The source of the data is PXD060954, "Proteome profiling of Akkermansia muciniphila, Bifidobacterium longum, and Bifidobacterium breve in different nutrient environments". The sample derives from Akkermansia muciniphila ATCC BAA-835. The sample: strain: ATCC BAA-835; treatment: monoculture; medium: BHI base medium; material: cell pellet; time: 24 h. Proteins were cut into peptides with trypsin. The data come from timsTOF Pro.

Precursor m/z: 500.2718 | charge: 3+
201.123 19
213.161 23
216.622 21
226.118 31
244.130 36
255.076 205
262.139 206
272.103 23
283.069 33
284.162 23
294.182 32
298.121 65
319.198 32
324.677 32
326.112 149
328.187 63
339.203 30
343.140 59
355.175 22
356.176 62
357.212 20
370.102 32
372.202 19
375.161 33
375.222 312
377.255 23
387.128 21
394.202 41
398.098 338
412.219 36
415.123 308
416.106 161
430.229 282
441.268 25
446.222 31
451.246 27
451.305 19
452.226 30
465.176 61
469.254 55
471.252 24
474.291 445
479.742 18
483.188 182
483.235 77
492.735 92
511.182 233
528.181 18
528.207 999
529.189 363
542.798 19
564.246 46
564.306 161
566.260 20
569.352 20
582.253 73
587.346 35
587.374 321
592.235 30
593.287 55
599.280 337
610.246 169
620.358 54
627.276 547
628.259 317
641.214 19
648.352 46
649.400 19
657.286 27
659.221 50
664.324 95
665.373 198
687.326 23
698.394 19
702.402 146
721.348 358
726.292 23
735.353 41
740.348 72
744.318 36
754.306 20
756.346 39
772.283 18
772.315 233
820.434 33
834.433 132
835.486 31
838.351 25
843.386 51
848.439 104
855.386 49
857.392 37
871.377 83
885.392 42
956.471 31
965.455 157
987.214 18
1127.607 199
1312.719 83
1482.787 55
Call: WGKPPVIGAYPEGK
How sure: very strong, 99%
Modified residues: none | Calculated mass: 1497.7980 Da | Precursor error: -3.0 ppm | Cleavages seen: 8 of 13 | Observed mass: 1497.794 Da | Residues the ladder does not order: G2-K3, P5-V6, P11-K14
Identified fragments:
  430.229 y4+
  593.287 y5+
  664.324 y6+
  721.348 y7+
  834.433 y8+
  1127.607 y11+
  564.306 y11++
  1312.719 y13+
  372.202 b3+
  469.254 b4+
  665.373 b6+
  835.486 b8+
  412.219 y4-H2O+
  355.175 b3-NH3+
  451.246 b4-H2O+
  452.226 b4-NH3+
  324.677 b6-NH3++